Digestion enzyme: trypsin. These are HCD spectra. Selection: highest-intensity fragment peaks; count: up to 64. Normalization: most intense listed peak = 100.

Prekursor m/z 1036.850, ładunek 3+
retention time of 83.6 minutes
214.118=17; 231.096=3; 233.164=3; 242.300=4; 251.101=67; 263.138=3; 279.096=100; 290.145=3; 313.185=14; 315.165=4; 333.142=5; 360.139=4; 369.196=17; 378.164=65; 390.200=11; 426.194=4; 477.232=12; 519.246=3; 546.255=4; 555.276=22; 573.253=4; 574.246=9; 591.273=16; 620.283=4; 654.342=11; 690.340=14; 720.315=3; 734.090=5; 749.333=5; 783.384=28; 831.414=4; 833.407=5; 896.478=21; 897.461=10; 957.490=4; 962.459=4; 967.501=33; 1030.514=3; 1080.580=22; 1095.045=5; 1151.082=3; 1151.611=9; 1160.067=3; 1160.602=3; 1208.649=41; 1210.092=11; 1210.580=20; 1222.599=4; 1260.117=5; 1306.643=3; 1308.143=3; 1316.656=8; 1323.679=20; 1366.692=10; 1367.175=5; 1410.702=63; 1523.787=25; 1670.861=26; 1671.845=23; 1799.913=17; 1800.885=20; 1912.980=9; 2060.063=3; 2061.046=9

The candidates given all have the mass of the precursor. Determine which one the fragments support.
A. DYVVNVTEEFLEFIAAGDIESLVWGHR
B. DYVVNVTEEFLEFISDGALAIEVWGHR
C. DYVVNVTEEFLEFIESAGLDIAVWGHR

DYVVNVTEEFLEFISDGALAIEVWGHR, candidate B. The matched b and y ions number 18 for A, 25 for B and 18 for C.

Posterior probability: 99%
Assigned peaks: 214.12 (int. VN) | 231.10 (int. TE) | 251.10 (a_2) | 263.14 (int. YV) | 279.10 (b_2) | 313.19 (int. VVN) | 315.17 (int. NVT) | 360.14 (int. TEE) | 369.20 (y_3) | 378.16 (b_3) | 390.20 (int. EFL) | 477.23 (b_4) | 555.28 (y_4) | 574.25 (b_5-NH3) | 591.27 (b_5) | 654.34 (y_5) | 690.34 (b_6) | 783.38 (y_6) | 896.48 (y_7) | 967.50 (y_8) | 1030.51 (y_18++) | 1080.58 (y_9) | 1095.05 (y_19++) | 1151.61 (y_10) | 1208.65 (y_11) | 1210.09 (y_21++) | 1306.64 (y_12-NH3) | 1308.14 (y_23-NH3++) | 1316.66 (y_23++) | 1323.68 (y_12) | 1410.70 (y_13) | 1523.79 (y_14) | 1670.86 (y_15) | 1799.91 (y_16) | 1912.98 (y_17) | 2060.06 (y_18)